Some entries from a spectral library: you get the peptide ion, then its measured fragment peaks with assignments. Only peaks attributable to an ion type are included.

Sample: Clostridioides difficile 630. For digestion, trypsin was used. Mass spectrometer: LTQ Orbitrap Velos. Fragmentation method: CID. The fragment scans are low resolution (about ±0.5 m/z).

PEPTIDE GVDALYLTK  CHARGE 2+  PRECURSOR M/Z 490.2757
[231.14, 113] y2-NH3
[456.32, 226] b5
[481.40, 678] prec-H2O^2+
[524.39, 337] y4
[637.47, 209] y5
[708.50, 177] y6
[732.45, 119] b7
[823.51, 999] y7
How sure: 0.99

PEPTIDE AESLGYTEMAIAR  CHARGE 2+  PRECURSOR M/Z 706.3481
[246.13, 114] y2
[270.09, 88] b3-H2O
[359.33, 159] y3
[383.17, 122] b4-H2O
[430.37, 159] y4
[561.39, 231] y5
[603.35, 164] b6-H2O
[606.43, 387] y11^2+
[621.36, 153] b6
[690.43, 276] y6
[694.43, 130] a7
[697.48, 485] prec-H2O^2+
[791.48, 837] y7
[792.50, 126] y7 isotope
[833.44, 80] b8-H2O
[851.45, 92] b8
[954.54, 470] y8
[955.55, 112] y8 isotope
[982.47, 90] b9
[1011.55, 999] y9
[1012.55, 201] y9 isotope
[1035.42, 85] b10-H2O
[1053.47, 155] b10
[1124.66, 139] y10
[1166.67, 188] b11
[1211.71, 176] y11
How sure: 0.99

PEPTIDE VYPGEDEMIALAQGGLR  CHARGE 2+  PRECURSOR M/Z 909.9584
[402.31, 17] y4
[530.38, 28] y5
[601.44, 68] y6
[602.46, 16] y6 isotope
[714.53, 47] y7
[715.59, 17] y7 isotope
[772.43, 17] b7-H2O
[779.23, 999] y15^2+
[785.55, 77] y8
[786.58, 25] y8 isotope
[898.67, 47] y9
[1011.58, 44] y10-H2O
[1012.55, 16] y10-H2O isotope
[1029.71, 20] y10
[1034.52, 48] b9
[1035.59, 20] b9 isotope
[1105.56, 35] b10
[1106.69, 22] b10 isotope
[1218.72, 39] b11
[1219.70, 20] b11 isotope
[1289.74, 25] b12
[1290.72, 17] b12 isotope
[1417.77, 21] b13
[1418.80, 12] b13 isotope
[1556.96, 28] y15
[1557.94, 16] y15 isotope
How sure: 0.99

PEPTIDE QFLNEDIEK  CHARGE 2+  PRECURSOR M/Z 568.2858
[372.17, 26] b3-NH3
[430.84, 35] y7^2+
[559.33, 999] prec-H2O^2+
[633.33, 55] y5
[747.35, 94] y6 or b6
[972.43, 20] b8-NH3
How sure: 0.99